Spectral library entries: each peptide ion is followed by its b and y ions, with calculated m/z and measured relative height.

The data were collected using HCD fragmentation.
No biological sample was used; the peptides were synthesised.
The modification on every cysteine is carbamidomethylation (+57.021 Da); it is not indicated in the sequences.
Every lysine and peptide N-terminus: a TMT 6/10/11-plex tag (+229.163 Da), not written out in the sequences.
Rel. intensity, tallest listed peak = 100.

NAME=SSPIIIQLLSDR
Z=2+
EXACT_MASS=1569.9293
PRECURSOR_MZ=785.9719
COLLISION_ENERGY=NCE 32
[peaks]
m/z 175.119, int 100, ion y1
m/z 290.146, int 4, ion y2
m/z 317.202, int 45, ion b1
m/z 377.178, int 6, ion y3
m/z 404.234, int 73, ion b2
m/z 490.262, int 5, ion y4
m/z 584.358, int 2, ion y10^2
m/z 603.346, int 7, ion y5
m/z 614.371, int 30, ion b4
m/z 727.455, int 58, ion b5
m/z 731.405, int 14, ion y6
m/z 840.539, int 32, ion b6
m/z 844.489, int 20, ion y7
m/z 957.573, int 16, ion y8
m/z 968.598, int 25, ion b7
m/z 1070.657, int 6, ion y9
m/z 1081.682, int 18, ion b8
m/z 1167.710, int 64, ion y10
m/z 1194.766, int 14, ion b9
m/z 1254.742, int 32, ion y11
m/z 1281.798, int 3, ion b10
m/z 1396.825, int 42, ion b11
//

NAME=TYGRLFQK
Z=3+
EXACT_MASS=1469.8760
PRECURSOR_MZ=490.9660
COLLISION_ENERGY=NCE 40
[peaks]
m/z 331.218, int 33, ion b1
m/z 354.206, int 28, ion b4^2
m/z 376.276, int 100, ion y1
m/z 410.748, int 2, ion b5^2
m/z 484.282, int 6, ion b6^2
m/z 489.308, int 8, ion y6^2
m/z 494.281, int 37, ion b2
m/z 504.334, int 72, ion y2
m/z 548.311, int 9, ion b7^2
m/z 551.303, int 29, ion b3
m/z 570.840, int 15, ion y7^2
m/z 651.403, int 59, ion y3
m/z 707.404, int 2, ion b4
m/z 764.487, int 27, ion y4
m/z 820.488, int 2, ion b5
m/z 967.556, int 4, ion b6
m/z 1095.615, int 3, ion b7
//

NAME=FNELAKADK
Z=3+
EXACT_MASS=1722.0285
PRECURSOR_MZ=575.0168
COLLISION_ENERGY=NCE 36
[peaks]
m/z 376.276, int 100, ion y1
m/z 377.239, int 15, ion b1
m/z 460.302, int 10, ion y4^2
m/z 491.303, int 18, ion y2
m/z 495.821, int 15, ion y5^2
m/z 552.363, int 33, ion y6^2
m/z 562.340, int 26, ion y3
m/z 581.355, int 18, ion b6^2
m/z 616.874, int 14, ion b7^2
m/z 620.324, int 21, ion b3
m/z 673.906, int 39, ion y8^2
m/z 674.387, int 67, ion b8^2
m/z 733.408, int 12, ion b4
m/z 804.445, int 9, ion b5
//

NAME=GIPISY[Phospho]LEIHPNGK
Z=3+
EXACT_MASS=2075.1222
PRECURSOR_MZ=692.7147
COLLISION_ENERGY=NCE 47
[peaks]
m/z 287.192, int 57, ion b1
m/z 376.276, int 57, ion y1
m/z 400.276, int 100, ion b2
m/z 433.297, int 31, ion y2
m/z 497.328, int 6, ion b3
m/z 547.340, int 34, ion y3
m/z 610.413, int 34, ion b4
m/z 644.393, int 74, ion y4
m/z 697.445, int 23, ion b5
m/z 940.474, int 10, ion b6
m/z 1053.558, int 12, ion b7
//

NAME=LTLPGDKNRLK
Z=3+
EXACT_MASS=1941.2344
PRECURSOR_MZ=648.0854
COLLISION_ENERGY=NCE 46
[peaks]
m/z 343.254, int 94, ion b1
m/z 376.276, int 85, ion y1
m/z 444.302, int 100, ion b2
m/z 489.360, int 25, ion y2
m/z 557.386, int 30, ion b3
m/z 558.885, int 23, ion y5^2
m/z 645.461, int 6, ion y3
m/z 693.435, int 22, ion y8^2
m/z 759.504, int 10, ion y4
m/z 800.501, int 6, ion y10^2
m/z 826.487, int 7, ion b6
m/z 1116.762, int 12, ion y5
m/z 1385.863, int 29, ion y8
//

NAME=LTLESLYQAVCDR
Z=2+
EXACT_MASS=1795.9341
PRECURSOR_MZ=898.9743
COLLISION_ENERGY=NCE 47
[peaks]
m/z 175.119, int 100, ion y1
m/z 290.146, int 12, ion y2
m/z 343.254, int 67, ion b1
m/z 444.302, int 54, ion b2
m/z 450.177, int 11, ion y3
m/z 549.245, int 8, ion y4
m/z 557.386, int 28, ion b3
m/z 620.282, int 12, ion y5
m/z 686.429, int 52, ion b4
m/z 748.341, int 6, ion y6
m/z 773.461, int 67, ion b5
m/z 886.545, int 27, ion b6
m/z 911.404, int 7, ion y7
m/z 1024.488, int 3, ion y8
m/z 1049.608, int 7, ion b7
m/z 1111.520, int 9, ion y9
m/z 1177.667, int 2, ion b8
m/z 1240.563, int 4, ion y10
m/z 1353.647, int 3, ion y11
m/z 1454.694, int 3, ion y12
//

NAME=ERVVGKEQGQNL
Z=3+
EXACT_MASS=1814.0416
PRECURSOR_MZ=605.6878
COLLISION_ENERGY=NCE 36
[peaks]
m/z 132.102, int 33, ion y1
m/z 246.145, int 100, ion y2
m/z 258.161, int 100, ion b2^2
m/z 359.213, int 33, ion b1
m/z 515.314, int 100, ion b2
m/z 628.890, int 100, ion b7^2
m/z 692.919, int 67, ion b8^2
m/z 721.430, int 67, ion b9^2
m/z 785.459, int 67, ion b10^2
//

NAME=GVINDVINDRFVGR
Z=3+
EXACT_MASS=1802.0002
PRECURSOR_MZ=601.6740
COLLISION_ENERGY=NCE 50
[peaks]
m/z 175.119, int 45, ion y1
m/z 232.140, int 23, ion y2
m/z 287.192, int 60, ion b1
m/z 317.693, int 16, ion y5^2
m/z 331.209, int 14, ion y3
m/z 375.206, int 1, ion y6^2
m/z 386.260, int 100, ion b2
m/z 478.277, int 33, ion y4
m/z 488.770, int 1, ion y8^2
m/z 499.344, int 44, ion b3
m/z 538.304, int 5, ion y9^2
m/z 613.387, int 26, ion b4
m/z 634.378, int 2, ion y5
m/z 728.414, int 70, ion b5
//

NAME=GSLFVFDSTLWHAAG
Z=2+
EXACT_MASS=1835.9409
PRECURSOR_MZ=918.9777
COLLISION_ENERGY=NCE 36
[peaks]
m/z 287.192, int 7, ion b1
m/z 355.172, int 41, ion y4
m/z 374.224, int 7, ion b2
m/z 487.308, int 26, ion b3
m/z 541.252, int 7, ion y5
m/z 634.376, int 69, ion b4
m/z 733.445, int 100, ion b5
m/z 810.425, int 16, ion b12^2
m/z 880.513, int 25, ion b6
m/z 995.540, int 61, ion b7
m/z 1082.572, int 13, ion b8
m/z 1183.620, int 53, ion b9
m/z 1296.704, int 52, ion b10
m/z 1482.783, int 16, ion b11
//

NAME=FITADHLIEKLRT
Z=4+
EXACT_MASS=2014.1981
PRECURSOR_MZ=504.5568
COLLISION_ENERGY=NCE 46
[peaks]
m/z 276.167, int 2, ion y2
m/z 373.758, int 12, ion y4^2
m/z 377.239, int 100, ion b1
m/z 389.251, int 4, ion y3
m/z 413.598, int 4, ion y8^3
m/z 438.279, int 10, ion y5^2
m/z 457.750, int 20, ion b6^2
m/z 490.323, int 62, ion b2
m/z 494.821, int 46, ion y6^2
m/z 514.292, int 2, ion b7^2
m/z 551.363, int 40, ion y7^2
m/z 591.370, int 38, ion b3
m/z 619.893, int 10, ion y8^2
m/z 662.407, int 16, ion b4
m/z 677.406, int 4, ion y9^2
m/z 712.925, int 2, ion y10^2
m/z 763.449, int 2, ion y11^2
m/z 777.434, int 86, ion b5
m/z 875.551, int 4, ion y5
m/z 988.635, int 6, ion y6
m/z 1101.719, int 2, ion y7
//

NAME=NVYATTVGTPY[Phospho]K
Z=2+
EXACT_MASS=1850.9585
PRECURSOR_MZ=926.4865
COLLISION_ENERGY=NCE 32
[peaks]
m/z 344.213, int 47, ion b1
m/z 376.276, int 37, ion y1
m/z 443.282, int 67, ion b2
m/z 606.345, int 54, ion b3
m/z 619.305, int 3, ion y2
m/z 677.382, int 45, ion b4
m/z 716.358, int 100, ion y3
m/z 778.430, int 30, ion b5
m/z 817.406, int 19, ion y4
m/z 874.427, int 54, ion y5
m/z 879.477, int 32, ion b6
m/z 973.496, int 16, ion y6
m/z 978.546, int 30, ion b7
m/z 1035.567, int 18, ion b8
m/z 1074.543, int 16, ion y7
m/z 1136.615, int 30, ion b9
m/z 1175.591, int 17, ion y8
m/z 1246.628, int 13, ion y9
m/z 1409.692, int 12, ion y10
m/z 1508.760, int 3, ion y11
//